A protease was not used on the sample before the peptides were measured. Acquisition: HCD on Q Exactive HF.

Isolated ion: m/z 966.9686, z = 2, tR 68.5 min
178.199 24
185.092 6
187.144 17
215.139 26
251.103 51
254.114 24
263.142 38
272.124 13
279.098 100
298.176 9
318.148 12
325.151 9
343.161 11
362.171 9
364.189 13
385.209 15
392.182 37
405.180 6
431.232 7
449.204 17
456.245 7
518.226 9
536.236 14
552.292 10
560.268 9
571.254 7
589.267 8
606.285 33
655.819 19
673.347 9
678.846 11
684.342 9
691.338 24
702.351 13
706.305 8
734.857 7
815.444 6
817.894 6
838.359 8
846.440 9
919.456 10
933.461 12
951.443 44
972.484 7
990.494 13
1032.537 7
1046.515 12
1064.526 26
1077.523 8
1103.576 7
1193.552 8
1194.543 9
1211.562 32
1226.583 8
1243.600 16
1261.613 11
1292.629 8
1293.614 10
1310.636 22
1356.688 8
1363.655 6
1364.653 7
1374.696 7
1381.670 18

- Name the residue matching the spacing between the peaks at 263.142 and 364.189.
  Observed 101.047, residue mass 101.048, matched to threonine (T).

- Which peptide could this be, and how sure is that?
  DYIGSSTNLIM[Oxidation]VASTTLM (0.99)

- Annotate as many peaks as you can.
  187.144 = internal TL-CO | 215.139 = internal TL | 251.103 = a2 | 263.142 = y2 | 279.098 = b2 | 318.148 = internal M[Oxidation]VA | 364.189 = y3 | 392.182 = b3 | 405.180 = internal M[Oxidation]VAS | 431.232 = internal IM[Oxidation]VA | 449.204 = b4 | 518.226 = b5-H2O | 536.236 = b5 | 706.305 = b7-H2O | 838.359 = b8 | 951.443 = b9 | 1046.515 = b10-H2O | 1064.526 = b10 | 1193.552 = b11-H2O | 1194.543 = b11-NH3 | 1211.562 = b11 | 1292.629 = b12-H2O | 1293.614 = b12-NH3 | 1310.636 = b12 | 1363.655 = b13-H2O | 1364.653 = b13-NH3 | 1381.670 = b13

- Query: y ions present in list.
  y2 and y3.

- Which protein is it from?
  PSI-K (LOC112280125, A0A2K1KU02), residues 49 to 66; number of other genes with the same peptide: 2.

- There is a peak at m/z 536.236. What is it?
  Ion b5 is the peak at m/z 536.236: the first 5 residues (DYIGS), charge 1+.

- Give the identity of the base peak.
  The ion observed at m/z 279.098 is b2. It represents the first 2 residues (DY), charge 1+.